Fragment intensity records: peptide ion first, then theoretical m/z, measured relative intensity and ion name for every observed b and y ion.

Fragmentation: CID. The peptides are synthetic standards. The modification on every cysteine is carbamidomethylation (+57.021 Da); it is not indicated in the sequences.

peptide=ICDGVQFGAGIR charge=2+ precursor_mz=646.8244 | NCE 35
274.122: 250 = b2
288.203: 20 = y2
345.224: 210 = y3
389.149: 160 = b3
416.262: 90 = y4
446.170: 40 = b4
473.283: 509 = y5
545.239: 290 = b5
590.282: 440 = y11^2+
620.352: 569 = y6
673.297: 160 = b6
748.410: 989 = y7
820.366: 180 = b7
847.478: 100 = y8
877.387: 40 = b8
904.500: 320 = y9
948.424: 130 = b9
1005.446: 30 = b10
1019.527: 999 = y10
1118.530: 120 = b11
1179.557: 30 = y11

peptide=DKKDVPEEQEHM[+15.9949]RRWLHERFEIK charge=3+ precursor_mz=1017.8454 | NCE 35
471.232: 19 = b8^2+
487.251: 77 = b4
586.320: 58 = b5
692.409: 77 = y5
707.391: 19 = y10^2+
812.415: 38 = b7
819.881: 38 = b13^2+
858.959: 38 = y12^2+
897.931: 19 = b14^2+
927.489: 96 = y13^2+
941.457: 58 = b8
958.510: 653 = y7
990.971: 999 = b15^2+
992.010: 58 = y14^2+
1047.513: 38 = b16^2+
1056.039: 38 = y15^2+
1120.561: 77 = y16^2+
1180.564: 77 = b18^2+
1185.082: 19 = y17^2+
1198.559: 77 = b10
1233.608: 154 = y18^2+
1257.674: 38 = y9
1258.614: 19 = b19^2+
1283.143: 327 = y19^2+
1332.148: 38 = b20^2+
1340.656: 77 = y20^2+
1453.212: 19 = b22^2+

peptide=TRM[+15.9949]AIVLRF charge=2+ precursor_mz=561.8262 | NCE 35
166.086: 61 = y1
258.156: 122 = b2
295.160: 41 = b5^2+
322.187: 82 = y2
405.191: 41 = b3
433.252: 61 = y7^2+
435.271: 102 = y3
476.229: 41 = b4
479.287: 999 = b8^2+
511.302: 61 = y8^2+
534.340: 387 = y4
589.313: 82 = b5
647.424: 82 = y5
688.381: 184 = b6
718.461: 143 = y6
801.465: 347 = b7
865.496: 163 = y7
957.566: 82 = b8

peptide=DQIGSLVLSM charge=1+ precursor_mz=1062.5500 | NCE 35
357.177: 20 = b3
414.198: 10 = b4
501.230: 10 = b5
614.314: 140 = b6
649.359: 10 = y6
706.380: 60 = y7
713.383: 519 = b7
819.464: 90 = y8
826.467: 999 = b8
913.499: 949 = b9
947.523: 30 = y9

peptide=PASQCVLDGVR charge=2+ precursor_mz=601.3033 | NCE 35
169.097: 10 = b2
175.119: 80 = y1
256.129: 140 = b3
274.187: 20 = y2
280.164: 10 = y5^2+
331.209: 999 = y3
384.188: 140 = b4
409.713: 30 = y7^2+
446.236: 340 = y4
473.742: 50 = y8^2+
517.258: 150 = y9^2+
544.218: 430 = b5
552.777: 80 = y10^2+
559.320: 480 = y5
643.287: 120 = b6
658.388: 380 = y6
756.371: 120 = b7
818.419: 719 = y7
871.398: 559 = b8
928.419: 50 = b9
946.477: 210 = y8
1027.488: 90 = b10
1033.510: 839 = y9
1104.547: 180 = y10

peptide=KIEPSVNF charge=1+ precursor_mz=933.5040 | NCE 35
280.129: 30 = y2
371.229: 50 = b3
379.198: 30 = y3
466.230: 20 = y4
468.282: 20 = b4
555.314: 20 = b5
563.282: 999 = y5
654.382: 380 = b6
692.325: 80 = y6
768.425: 240 = b7
805.409: 20 = y7

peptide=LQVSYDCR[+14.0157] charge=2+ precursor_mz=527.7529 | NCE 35
189.135: 50 = y1
242.150: 500 = b2
341.218: 220 = b3
349.165: 150 = y2
407.182: 10 = y6^2+
428.250: 70 = b4
464.192: 190 = y3
471.211: 60 = y7^2+
591.314: 50 = b5
627.255: 150 = y4
706.341: 60 = b6
714.288: 559 = y5
813.356: 999 = y6
866.371: 30 = b7

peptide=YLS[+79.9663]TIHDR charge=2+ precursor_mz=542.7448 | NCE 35
175.119: 320 = y1
277.155: 529 = b2
290.146: 310 = y2
321.172: 30 = y5^2+
404.671: 899 = y6^2+
427.205: 749 = y3
444.153: 250 = b3
461.213: 170 = y7^2+
641.337: 639 = y5
658.285: 20 = b5
795.344: 200 = b6
808.335: 999 = y6
910.371: 220 = b7
921.419: 20 = y7

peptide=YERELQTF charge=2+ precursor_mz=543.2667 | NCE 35
166.086: 60 = y1
267.134: 60 = y2
395.193: 20 = y3
460.727: 999 = b7^2+
691.341: 30 = b5
793.420: 20 = y6
819.400: 110 = b6
920.447: 110 = b7